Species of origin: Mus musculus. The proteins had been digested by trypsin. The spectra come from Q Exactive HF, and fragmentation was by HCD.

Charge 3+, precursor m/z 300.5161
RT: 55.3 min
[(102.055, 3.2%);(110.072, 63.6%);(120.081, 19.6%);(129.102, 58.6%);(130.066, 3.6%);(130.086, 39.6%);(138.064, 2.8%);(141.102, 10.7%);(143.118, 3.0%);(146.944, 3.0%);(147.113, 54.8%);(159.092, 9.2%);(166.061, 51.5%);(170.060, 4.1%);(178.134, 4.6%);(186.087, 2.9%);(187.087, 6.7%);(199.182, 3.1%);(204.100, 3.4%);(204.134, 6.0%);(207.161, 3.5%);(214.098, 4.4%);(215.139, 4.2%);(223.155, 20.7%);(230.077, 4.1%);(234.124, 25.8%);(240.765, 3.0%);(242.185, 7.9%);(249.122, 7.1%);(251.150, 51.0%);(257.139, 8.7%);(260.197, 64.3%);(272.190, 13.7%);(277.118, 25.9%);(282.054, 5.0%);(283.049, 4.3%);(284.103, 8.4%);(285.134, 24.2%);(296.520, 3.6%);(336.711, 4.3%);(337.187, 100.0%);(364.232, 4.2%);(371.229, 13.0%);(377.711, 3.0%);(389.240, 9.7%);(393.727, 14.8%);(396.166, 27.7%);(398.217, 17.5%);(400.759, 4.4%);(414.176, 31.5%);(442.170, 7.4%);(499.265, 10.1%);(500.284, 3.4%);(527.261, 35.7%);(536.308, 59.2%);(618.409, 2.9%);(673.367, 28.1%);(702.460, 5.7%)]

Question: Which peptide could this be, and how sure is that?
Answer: IIHFEIK
Assignment confidence: confident, 99%

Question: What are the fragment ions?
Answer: 147.113 y1, 260.197 y2, 389.240 y3, 536.308 y4, 673.367 y5, 337.187 y5^2, 393.727 y6^2, 364.232 b3, 129.102 y1-18, 130.086 y1-17, 242.185 y2-18, 371.229 y3-18, 199.182 a2, 223.155 internal IH-28, 249.122 internal FE-28, 251.150 internal IH, 257.139 internal HF-28, 277.118 internal FE, 285.134 internal HF, 396.166 internal HFE-18, 398.217 internal IHF, 414.176 internal HFE, 527.261 internal IHFE, 102.055 imm(E), 110.072 imm(H), 120.081 imm(F)

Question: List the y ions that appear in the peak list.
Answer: y1, y2, y3, y4, y5 and y6.

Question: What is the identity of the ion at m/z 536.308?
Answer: m/z 536.308 corresponds to y4, i.e. the last 4 residues (FEIK), charge 1+.